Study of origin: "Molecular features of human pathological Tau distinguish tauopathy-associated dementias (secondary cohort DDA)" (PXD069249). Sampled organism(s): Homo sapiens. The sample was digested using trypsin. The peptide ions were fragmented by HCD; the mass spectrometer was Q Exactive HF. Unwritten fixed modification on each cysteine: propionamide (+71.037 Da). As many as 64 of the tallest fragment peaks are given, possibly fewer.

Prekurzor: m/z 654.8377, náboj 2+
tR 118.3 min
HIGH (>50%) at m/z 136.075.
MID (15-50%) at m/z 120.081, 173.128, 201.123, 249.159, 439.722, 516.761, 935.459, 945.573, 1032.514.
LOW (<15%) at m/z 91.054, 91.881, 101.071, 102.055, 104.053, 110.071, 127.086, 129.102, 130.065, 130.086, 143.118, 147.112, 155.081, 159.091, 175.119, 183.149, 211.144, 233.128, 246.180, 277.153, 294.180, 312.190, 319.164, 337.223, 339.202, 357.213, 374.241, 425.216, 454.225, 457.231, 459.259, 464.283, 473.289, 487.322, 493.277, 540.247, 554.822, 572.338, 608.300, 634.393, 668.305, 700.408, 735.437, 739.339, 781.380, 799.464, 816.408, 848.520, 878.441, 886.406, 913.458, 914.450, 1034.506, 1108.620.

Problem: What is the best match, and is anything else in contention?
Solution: YLPGPLQDMFK (99%)

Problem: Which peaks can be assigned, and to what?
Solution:
101.071  immonium Q
104.053  immonium M
120.081  immonium F
127.086  int. PG-28
129.102  y1-18
130.086  y1-17
136.075  immonium Y
147.112  y1
155.081  int. PG
183.149  int. LP-28
211.144  int. LP
249.159  a2
277.153  b2
294.180  y2
339.202  int. PLQ
425.216  y3
439.722  y7^2
454.225  int. PLQD
493.277  int. PGPLQ
516.761  y9^2
540.247  y4
608.300  int. PGPLQD
668.305  y5
878.441  y7
935.459  y8
1032.514  y9
Likely co-fragmented peptide: SLYPLTFIQVK [z=2] - b2 201.123, y2 246.180, y3 374.241, y4 487.322, y5 634.393, y6 735.437, y7 848.520, y8 945.573